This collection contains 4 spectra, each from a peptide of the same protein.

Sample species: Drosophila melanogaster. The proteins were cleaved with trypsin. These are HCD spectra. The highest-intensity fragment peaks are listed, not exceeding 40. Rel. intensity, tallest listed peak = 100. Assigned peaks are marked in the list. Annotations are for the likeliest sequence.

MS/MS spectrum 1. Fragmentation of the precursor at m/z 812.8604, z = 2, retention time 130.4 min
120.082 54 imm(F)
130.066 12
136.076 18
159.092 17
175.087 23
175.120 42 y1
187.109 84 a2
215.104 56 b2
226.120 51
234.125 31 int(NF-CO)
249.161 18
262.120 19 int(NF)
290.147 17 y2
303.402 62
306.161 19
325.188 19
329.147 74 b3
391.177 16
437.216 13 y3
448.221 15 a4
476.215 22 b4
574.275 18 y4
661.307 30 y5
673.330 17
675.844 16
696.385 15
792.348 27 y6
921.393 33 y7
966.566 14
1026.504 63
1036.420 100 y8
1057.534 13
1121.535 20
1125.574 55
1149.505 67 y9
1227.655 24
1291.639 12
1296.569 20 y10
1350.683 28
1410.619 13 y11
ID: DVNFLDEMSHFDR
Confidence: secure

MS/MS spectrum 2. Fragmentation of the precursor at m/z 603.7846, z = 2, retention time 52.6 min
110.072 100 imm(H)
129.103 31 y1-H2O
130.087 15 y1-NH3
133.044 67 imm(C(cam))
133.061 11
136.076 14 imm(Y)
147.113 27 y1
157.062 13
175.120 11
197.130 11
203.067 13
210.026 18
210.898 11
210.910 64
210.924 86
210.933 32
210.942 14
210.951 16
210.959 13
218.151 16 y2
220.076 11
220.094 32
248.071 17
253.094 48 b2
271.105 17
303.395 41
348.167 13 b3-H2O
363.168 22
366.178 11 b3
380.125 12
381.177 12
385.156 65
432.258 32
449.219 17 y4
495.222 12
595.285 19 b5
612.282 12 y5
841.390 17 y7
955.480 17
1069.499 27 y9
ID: HDITQYC[Carbamidomethyl]AAK
Confidence: secure

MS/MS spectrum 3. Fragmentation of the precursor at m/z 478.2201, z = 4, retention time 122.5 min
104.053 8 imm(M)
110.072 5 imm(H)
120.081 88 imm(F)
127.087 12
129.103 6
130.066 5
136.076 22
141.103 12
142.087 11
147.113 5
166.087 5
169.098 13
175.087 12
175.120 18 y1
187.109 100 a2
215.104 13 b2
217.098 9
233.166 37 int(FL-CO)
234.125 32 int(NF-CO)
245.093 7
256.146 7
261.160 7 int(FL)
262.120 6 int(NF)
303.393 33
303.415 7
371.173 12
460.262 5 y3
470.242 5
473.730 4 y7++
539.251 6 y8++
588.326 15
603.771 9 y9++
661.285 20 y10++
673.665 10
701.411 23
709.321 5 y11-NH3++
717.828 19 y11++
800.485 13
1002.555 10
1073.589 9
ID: DVNFLDEMSHFDRER
Confidence: secure

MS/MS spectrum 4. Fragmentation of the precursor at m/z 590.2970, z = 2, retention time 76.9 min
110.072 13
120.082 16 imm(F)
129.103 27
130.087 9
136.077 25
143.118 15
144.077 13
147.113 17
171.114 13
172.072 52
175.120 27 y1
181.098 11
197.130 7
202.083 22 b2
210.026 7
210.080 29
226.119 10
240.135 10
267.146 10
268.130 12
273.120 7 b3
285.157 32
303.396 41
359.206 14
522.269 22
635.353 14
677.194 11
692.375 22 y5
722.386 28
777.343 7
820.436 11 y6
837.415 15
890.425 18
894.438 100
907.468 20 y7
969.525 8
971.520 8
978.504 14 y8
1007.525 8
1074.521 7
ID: SNASQFLQER
Confidence: secure

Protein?
Catalase (Cat, P17336).

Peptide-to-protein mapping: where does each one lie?
DVNFLDEMSHFDR (52-64), DVNFLDEMSHFDRER (52-66), HDITQYCAAK (87-96), SNASQFLQER (469-478).

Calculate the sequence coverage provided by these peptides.
They account for 35 of the protein's 506 residues (7%).